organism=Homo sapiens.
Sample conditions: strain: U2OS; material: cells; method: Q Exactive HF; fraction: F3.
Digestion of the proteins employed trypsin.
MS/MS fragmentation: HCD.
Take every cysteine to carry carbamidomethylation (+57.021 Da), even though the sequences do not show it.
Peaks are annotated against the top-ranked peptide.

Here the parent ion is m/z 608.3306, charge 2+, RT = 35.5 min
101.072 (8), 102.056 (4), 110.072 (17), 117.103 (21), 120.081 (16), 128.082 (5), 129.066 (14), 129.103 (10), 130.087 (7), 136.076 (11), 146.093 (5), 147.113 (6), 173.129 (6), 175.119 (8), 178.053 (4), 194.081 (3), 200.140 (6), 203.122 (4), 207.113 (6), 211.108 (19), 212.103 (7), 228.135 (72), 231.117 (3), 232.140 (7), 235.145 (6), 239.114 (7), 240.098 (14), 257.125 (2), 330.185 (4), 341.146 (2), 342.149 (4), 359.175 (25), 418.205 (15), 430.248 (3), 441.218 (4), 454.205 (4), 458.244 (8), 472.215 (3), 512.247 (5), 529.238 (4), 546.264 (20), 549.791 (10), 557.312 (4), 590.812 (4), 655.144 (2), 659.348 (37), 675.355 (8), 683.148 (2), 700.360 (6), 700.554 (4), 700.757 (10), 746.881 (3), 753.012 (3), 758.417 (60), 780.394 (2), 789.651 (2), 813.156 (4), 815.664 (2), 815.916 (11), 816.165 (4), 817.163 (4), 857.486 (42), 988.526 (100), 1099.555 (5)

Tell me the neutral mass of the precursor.
Computed: 1214.647 Da. Method: (m/z − 1.00728) × 2.

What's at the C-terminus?
R, that is, arginine.

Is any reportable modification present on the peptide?
No reportable modification.

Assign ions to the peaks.
175.119 y(1) | 232.140 y(2) | 418.205 y(4) | 546.264 y(5) | 659.348 y(6) | 758.417 y(7) | 857.486 y(8) | 988.526 y(9) | 228.135 b(2) | 359.175 b(3) | 458.244 b(4) | 557.312 b(5) | 529.238 y(5)-17 | 1099.555 y(10)-17 | 549.791 y(10)-18(2+) | 211.108 b(2)-17 | 342.149 b(3)-17 | 441.218 b(4)-17 | 200.140 a(2) | 430.248 a(4) | 203.122 int MV-28 | 231.117 int MV | 330.185 int MVV | 101.072 immonium Q | 102.056 immonium E

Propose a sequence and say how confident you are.
VQMVVIQGEGR [99%]